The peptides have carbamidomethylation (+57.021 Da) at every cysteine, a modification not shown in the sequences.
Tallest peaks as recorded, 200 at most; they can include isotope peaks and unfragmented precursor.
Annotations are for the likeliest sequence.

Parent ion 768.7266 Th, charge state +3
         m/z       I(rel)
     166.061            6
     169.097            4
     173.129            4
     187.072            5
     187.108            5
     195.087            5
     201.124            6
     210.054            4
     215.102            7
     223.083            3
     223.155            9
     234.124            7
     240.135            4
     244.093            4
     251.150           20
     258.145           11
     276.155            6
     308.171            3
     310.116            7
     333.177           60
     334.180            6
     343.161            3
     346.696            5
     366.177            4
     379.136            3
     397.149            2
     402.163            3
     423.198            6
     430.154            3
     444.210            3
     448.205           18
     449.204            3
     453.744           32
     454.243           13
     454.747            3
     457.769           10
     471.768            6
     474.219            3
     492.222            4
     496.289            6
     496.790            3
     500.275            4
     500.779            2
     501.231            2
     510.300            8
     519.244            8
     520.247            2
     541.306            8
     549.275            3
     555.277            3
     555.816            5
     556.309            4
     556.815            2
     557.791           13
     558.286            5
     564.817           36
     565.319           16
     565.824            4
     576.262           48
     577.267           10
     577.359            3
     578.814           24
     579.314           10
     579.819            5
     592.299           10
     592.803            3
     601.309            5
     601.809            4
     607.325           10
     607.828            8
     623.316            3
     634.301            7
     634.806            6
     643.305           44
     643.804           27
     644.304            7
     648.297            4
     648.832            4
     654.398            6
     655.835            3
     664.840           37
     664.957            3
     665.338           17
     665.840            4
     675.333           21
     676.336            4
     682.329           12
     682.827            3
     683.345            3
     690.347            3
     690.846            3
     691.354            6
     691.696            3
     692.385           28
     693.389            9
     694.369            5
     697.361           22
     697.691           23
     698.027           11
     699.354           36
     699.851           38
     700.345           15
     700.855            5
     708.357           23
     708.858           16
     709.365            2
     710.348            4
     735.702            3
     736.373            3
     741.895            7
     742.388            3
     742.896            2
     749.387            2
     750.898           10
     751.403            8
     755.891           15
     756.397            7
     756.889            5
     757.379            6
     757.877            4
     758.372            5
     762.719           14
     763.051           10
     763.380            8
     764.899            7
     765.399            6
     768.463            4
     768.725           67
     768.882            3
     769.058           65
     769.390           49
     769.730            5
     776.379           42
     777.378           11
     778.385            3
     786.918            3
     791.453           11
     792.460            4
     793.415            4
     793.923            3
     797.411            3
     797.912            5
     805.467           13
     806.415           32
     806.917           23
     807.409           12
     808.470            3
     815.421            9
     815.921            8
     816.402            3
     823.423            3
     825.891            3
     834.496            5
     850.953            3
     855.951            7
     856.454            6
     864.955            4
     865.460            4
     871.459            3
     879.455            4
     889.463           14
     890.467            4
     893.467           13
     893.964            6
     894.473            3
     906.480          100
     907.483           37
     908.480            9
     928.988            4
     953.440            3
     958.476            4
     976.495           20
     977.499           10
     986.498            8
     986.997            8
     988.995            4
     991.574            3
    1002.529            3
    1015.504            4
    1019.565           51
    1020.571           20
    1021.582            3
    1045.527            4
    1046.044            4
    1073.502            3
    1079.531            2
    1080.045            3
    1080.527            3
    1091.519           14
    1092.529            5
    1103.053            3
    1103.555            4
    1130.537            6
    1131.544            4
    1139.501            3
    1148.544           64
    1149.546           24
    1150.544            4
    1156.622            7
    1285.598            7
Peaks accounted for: b8 = 906.48, prec^3+ = 768.73, prec^3+ 13C = 769.06, y12 = 1148.54, y3 = 333.18, b9 = 1019.57, prec^3+ 13C2 = 769.39, y6 = 576.26, y13^2+ = 643.31, y8 = 776.38, y14^2+ = 699.85, b12^2+ = 664.84, b8 13C = 907.48, b13-H2O^2+ = 699.35, b15-H2O^2+ = 806.42, b8^2+ = 453.74, y13^2+ 13C = 643.80, y12 13C = 1149.55, b10^2+ = 578.81, b13^2+ = 708.36, y20^3+ 13C = 697.69, b15-H2O^2+ 13C = 806.92, y20^3+ = 697.36, y7 = 675.33, b9 13C = 1020.57, y10 = 976.50, int LH = 251.15, y4 = 448.21, b12^2+ 13C = 665.34, b13^2+ 13C = 708.86, b14-H2O^2+ = 755.89, y11 = 1091.52, y9 = 889.46, prec-H2O^3+ = 762.72, b17^2+ = 893.47, b8^2+ 13C = 454.24, y20^3+ 13C2 = 698.03, y2-H2O = 258.15, y8 13C = 777.38, b7 = 791.45, prec-H2O^3+ 13C = 763.05, y10 13C = 977.50, b10^2+ 13C = 579.31, y6 13C = 577.27, b11^2+ = 607.33, b8 13C2 = 908.48, int LH-CO = 223.16, b15^2+ = 815.42, b19^2+ 13C = 987.00, y5 = 519.24, b15^2+ 13C = 815.92, prec-H2O^3+ 13C2 = 763.38, b5 = 541.31, b11^2+ 13C = 607.83, b19^2+ = 986.50, b2 = 215.10, b10 = 1156.62, y13 = 1285.60, int HGD = 310.12, y13^2+ 13C2 = 644.30, b14^2+ = 764.90, y13-H2O^2+ = 634.30, b14-H2O^2+ 13C = 756.40, b16-H2O^2+ = 855.95, y12-H2O = 1130.54, b6 = 654.40, b17^2+ 13C = 893.96, y2 = 276.16, y3 13C = 334.18, int DLHG = 423.20, int SI = 201.12, y13-H2O^2+ 13C = 634.81, b14^2+ 13C = 765.40, b16-H2O^2+ 13C = 856.45, y11 13C = 1092.53, int HG = 195.09, int AD = 187.07, y8-H2O = 758.37, a2 = 187.11, b10^2+ 13C2 = 579.82, prec^3+ 13C3 = 769.73, b16^2+ = 864.96, int GAD = 244.09, b12^2+ 13C2 = 665.84, b18^2+ = 928.99, y9 13C = 890.47, int LHD = 366.18, y12 13C2 = 1150.54, y20^2+ = 1045.53, int SI-CO = 173.13, y10-H2O = 958.48, y7 13C = 676.34, b16^2+ 13C = 865.46, y12-H2O 13C = 1131.54, y21^2+ 13C = 1103.56, b7 13C = 792.46, y19^2+ = 989.00, y14-H2O^2+ = 690.85, int VGAD = 343.16, y9-H2O = 871.46, y11-H2O = 1073.50, y4 13C = 449.20, y16^2+ = 825.89, b9 13C2 = 1021.58, b17^2+ 13C2 = 894.47, y21^3+ = 735.70, b12-H2O^2+ = 655.84, a9 = 991.57, b9-NH3 = 1002.53, b8^2+ 13C2 = 454.75, y21^2+ = 1103.05, y8 13C2 = 778.39, int LHG = 308.17, y5 13C = 520.25, int HGDS = 397.15, b13^2+ 13C2 = 709.37, y5-H2O = 501.23, b21^2+ = 1079.53
ID: VDLGRLHDLHGDSITVGADGEK
Assignment confidence: 99%
Alternative assignments: nothing close
PTMs: none; Elemental formula: C97H158N30O35; Calculated mass: 2303.1506 Da; Precursor error: +3.2 ppm; Share of listed intensity explained: 78%; Backbone bonds with an ion: 20 of 21; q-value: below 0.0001; Precursor neutral mass: 2303.158 Da; Order not shown by the fragments: G4-R5

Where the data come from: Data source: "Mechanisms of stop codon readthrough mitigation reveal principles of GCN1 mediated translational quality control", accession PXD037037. Organisms in this study: Caenorhabditis elegans and Homo sapiens. Peptides were produced with trypsin as the protease. Fragmentation: HCD; instrument: Q Exactive HF.